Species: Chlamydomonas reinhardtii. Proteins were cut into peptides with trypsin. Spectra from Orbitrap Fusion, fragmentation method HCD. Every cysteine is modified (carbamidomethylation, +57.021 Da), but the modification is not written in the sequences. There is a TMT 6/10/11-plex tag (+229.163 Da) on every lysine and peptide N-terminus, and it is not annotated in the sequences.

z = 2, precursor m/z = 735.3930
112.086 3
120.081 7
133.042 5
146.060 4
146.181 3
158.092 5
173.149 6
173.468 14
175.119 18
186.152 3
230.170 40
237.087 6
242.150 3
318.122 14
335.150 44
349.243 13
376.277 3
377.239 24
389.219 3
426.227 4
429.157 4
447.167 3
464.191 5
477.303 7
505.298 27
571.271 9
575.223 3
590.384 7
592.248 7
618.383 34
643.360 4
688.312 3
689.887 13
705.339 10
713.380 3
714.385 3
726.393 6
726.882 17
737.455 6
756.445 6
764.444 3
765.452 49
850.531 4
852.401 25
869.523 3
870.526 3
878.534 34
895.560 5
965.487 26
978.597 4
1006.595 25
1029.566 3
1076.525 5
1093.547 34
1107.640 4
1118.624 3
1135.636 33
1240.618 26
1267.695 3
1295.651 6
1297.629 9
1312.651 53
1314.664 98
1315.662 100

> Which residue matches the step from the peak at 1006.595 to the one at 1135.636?
The distance between the peaks is 129.041, which fits the residue mass of glutamate (E), 129.043.

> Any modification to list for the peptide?
Modifications to report: none.

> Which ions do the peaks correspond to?
175.12 y_1 | 335.15 y_2 | 464.19 y_3 | 592.25 y_4 | 705.34 y_5 | 852.40 y_6 | 965.49 y_7 | 1093.55 y_8 | 377.24 b_1 | 505.30 b_2 | 618.38 b_3 | 765.45 b_4 | 878.53 b_5 | 1006.60 b_6 | 1135.64 b_7 | 158.09 y_1-NH3 | 318.12 y_2-NH3 | 447.17 y_3-NH3 | 575.22 y_4-NH3 | 688.31 y_5-NH3 | 1076.53 y_8-NH3 | 349.24 a_1 | 477.30 a_2 | 590.38 a_3 | 737.46 a_4 | 978.60 a_6 | 1107.64 a_7 | 726.39 parent-H2O 2+ | 726.88 parent-NH3 2+ | 242.15 internal QL | 389.22 internal QLF | 112.09 immonium R-NH3 | 120.08 immonium F | 133.04 immonium C(cam) | 230.17 tag ion

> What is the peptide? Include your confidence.
FQLFLQECR, 0.99

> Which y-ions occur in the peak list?
y1, y2, y3, y4, y5, y6, y7 and y8.

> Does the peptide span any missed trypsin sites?
There are none.

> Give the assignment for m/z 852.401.
Identity of m/z 852.401: y_6 - the last 6 residues (FLQECR), charge 1+.

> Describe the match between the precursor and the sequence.
Expected m/z 735.3923; deviation +1.0 ppm.